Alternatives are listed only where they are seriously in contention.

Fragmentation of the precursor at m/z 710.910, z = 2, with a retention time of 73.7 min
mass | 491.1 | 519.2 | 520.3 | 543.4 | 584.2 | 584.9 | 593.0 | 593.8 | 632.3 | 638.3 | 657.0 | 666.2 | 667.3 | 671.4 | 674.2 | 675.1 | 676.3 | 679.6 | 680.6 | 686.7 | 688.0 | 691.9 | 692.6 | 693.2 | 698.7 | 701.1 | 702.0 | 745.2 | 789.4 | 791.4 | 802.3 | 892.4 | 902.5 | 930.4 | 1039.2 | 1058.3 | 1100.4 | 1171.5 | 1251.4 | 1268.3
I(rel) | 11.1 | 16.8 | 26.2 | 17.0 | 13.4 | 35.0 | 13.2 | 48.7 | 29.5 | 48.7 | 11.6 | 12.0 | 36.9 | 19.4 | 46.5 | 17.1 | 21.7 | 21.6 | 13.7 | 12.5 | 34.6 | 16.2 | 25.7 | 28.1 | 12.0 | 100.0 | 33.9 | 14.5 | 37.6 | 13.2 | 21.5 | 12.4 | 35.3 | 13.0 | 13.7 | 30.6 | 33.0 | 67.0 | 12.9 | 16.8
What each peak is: a4 491.1; b4 519.2; y9²⁺ 520.3; y10²⁺ 593.8; b5 632.3; y6 676.3; b6 745.2; y7 789.4; y8 902.5; b9 1100.4; b10 1171.5
Call: AYFHLLNQIAPK(+6.02)
Confidence: confident, 99%
Modifications: a heavy SILAC label on K12 | Explained intensity: 33% | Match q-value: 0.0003

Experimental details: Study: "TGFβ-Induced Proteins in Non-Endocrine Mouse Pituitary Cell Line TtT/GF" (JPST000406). The sample was obtained from Mus musculus. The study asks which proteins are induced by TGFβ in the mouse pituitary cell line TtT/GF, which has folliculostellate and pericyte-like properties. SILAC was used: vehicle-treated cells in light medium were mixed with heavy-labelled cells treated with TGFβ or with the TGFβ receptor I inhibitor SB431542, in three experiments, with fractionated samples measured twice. The sample: strain: TtT/GF; material: cultured cells; silac mix: vehicle (light) and SB431542 TGFβ receptor I inhibitor (heavy); fraction: fraction 22. For digestion, trypsin was used. Measurements were performed with LTQ Orbitrap as the instrument. MS2 resolution: low (0.5 m/z tolerance).